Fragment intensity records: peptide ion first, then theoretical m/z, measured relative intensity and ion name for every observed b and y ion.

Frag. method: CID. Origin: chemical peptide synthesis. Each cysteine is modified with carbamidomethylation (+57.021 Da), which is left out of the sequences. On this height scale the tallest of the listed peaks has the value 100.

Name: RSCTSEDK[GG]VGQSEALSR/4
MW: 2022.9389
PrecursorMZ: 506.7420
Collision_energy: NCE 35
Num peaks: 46
175.1190 3 y1
188.1212 2 y3²⁺
223.6397 6 y4²⁺
244.1404 4 b2
253.1130 1 b4²⁺
262.1510 25 y2
288.1610 25 y5²⁺
296.6290 7 b5²⁺
331.6770 18 y6²⁺
360.1576 2 b8³⁺
361.1503 7 b6²⁺
375.2350 51 y3
395.7063 4 y7²⁺
396.8826 2 y10³⁺
404.1711 8 b3
412.1875 5 b10³⁺
418.6638 7 b7²⁺
424.2170 17 y8²⁺
435.2249 6 y11³⁺
446.2722 100 y4
454.8737 30 b11³⁺
473.7513 24 y9²⁺
478.2391 42 y12³⁺
483.8844 43 b12³⁺
526.8986 34 b13³⁺
539.7327 42 b8²⁺
540.9323 7 y14³⁺
550.5776 69 b14³⁺
575.3148 35 y5
588.2723 23 b15³⁺
589.2670 87 b9²⁺
592.2508 11 b5
594.2759 3 y15³⁺
594.8202 10 y10²⁺
617.7776 37 b10²⁺
623.2866 5 y16³⁺
652.3337 22 y11²⁺
662.3468 27 y6
681.8069 98 b11²⁺
716.8550 34 y12²⁺
721.2933 10 b6
725.3230 25 b12²⁺
760.3710 4 y13²⁺
790.4053 38 y7
825.3629 10 b14²⁺
836.3203 3 b7

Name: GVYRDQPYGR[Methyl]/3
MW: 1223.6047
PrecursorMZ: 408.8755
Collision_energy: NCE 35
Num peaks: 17
157.0972 12 b2
189.1346 4 y1
246.1561 5 y2
253.6397 23 y4²⁺
296.1479 2 b5²⁺
317.6690 2 y5²⁺
320.1605 1 b3
360.1772 29 b6²⁺
375.1825 2 y6²⁺
453.2330 4 y7²⁺
476.2616 3 b4
490.2352 10 b8²⁺
506.2722 26 y4
518.7460 2 b9²⁺
534.7647 100 y8²⁺
591.2885 2 b5
719.3471 9 b6

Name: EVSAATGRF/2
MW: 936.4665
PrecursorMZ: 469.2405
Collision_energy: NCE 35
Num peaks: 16
166.0863 14 y1
229.1183 20 b2
311.6690 2 y6²⁺
316.1503 4 b3
322.1874 4 y2
355.1850 24 y7²⁺
379.2088 79 y3
387.1874 23 b4
404.7192 19 y8²⁺
458.2245 11 b5
480.2565 100 y4
551.2936 69 y5
559.2722 8 b6
622.3307 14 y6
709.3628 56 y7
772.3948 9 b8

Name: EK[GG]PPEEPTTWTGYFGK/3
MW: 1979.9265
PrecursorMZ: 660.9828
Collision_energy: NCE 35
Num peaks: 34
204.1343 2 y2
336.6712 1 y6²⁺
351.2027 9 y3
372.1878 30 b2
412.6929 5 b6²⁺
429.7109 4 y7²⁺
461.2193 2 b7²⁺
480.2347 10 y8²⁺
511.7431 9 b8²⁺
514.2660 8 y4
530.7585 1 y9²⁺
562.2669 18 b9²⁺
566.2933 1 b4
571.2875 46 y5
579.2849 79 y10²⁺
643.8062 57 y11²⁺
672.3351 34 y6
695.3359 4 b5
705.8304 29 b11²⁺
734.3412 10 b12²⁺
756.8539 2 y13²⁺
805.3803 100 y14²⁺
815.8728 15 b13²⁺
824.3785 34 b6
858.4145 29 y7
889.4070 12 b14²⁺
917.9178 9 b15²⁺
921.4312 1 b7
926.4492 2 y15²⁺
959.4622 10 y8
1022.4789 3 b8
1060.5098 3 y9
1123.5266 3 b9
1157.5626 6 y10